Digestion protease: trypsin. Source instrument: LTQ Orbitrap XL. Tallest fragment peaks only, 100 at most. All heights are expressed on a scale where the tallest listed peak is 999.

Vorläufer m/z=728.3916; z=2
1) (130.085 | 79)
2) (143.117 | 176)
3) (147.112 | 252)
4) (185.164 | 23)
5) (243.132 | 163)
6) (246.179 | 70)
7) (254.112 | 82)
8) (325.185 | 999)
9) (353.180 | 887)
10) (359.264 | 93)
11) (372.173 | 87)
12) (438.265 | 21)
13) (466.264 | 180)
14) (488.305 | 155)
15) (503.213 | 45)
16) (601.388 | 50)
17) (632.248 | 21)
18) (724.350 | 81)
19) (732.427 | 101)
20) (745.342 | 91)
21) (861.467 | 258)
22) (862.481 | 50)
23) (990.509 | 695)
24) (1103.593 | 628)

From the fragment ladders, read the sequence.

The precursor, m/z 728.3916 with charge state 2+, has neutral mass 1454.769 Da.

y ladder, read from the C-terminal end, beginning with water plus a proton (19.018):
y1 147.112: +128.094 = K
y2 246.179: +99.067 = V
y3 359.264: +113.085 = L/I
y4 488.305: +129.041 = E
y5 601.388: +113.083 = L/I
y6 732.427: +131.039 = M
y7 861.467: +129.040 = E
y8 990.509: +129.042 = E
y9 1103.593: +113.084 = L/I
End of the y ladder to MH+: 352.18 = an unresolved gap

b series, read from the N-terminus, starting from a proton (1.007):
b? 254.112: +253.105 = an unresolved gap
b? 353.180: +99.068 = V
b? 466.264: +113.084 = L/I
b? 724.350: +258.086 = a gap consistent with E + E

Reading, N- to C-terminus: [253.105 Da]VLEEMLELVK (unresolved stretches are given as masses). L = Leu or Ile.

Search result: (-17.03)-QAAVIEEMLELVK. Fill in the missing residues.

(-17.03)-QAA accounts for the 253.105 gap (calc. 253.106).
Whole peptide: calculated 1454.769 Da, measured 1454.769.

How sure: 99%
Peak assignments:
147.112: y1
246.179: y2
359.264: y3
488.305: y4
601.388: y5
732.427: y6
861.467: y7
990.509: y8
1103.593: y9
254.112: b3
353.180: b4
466.264: b5
724.350: b7
130.085: y1-NH3
325.185: a4
438.265: a5
243.132: IE internal
372.173: IEE internal
503.213: IEEM internal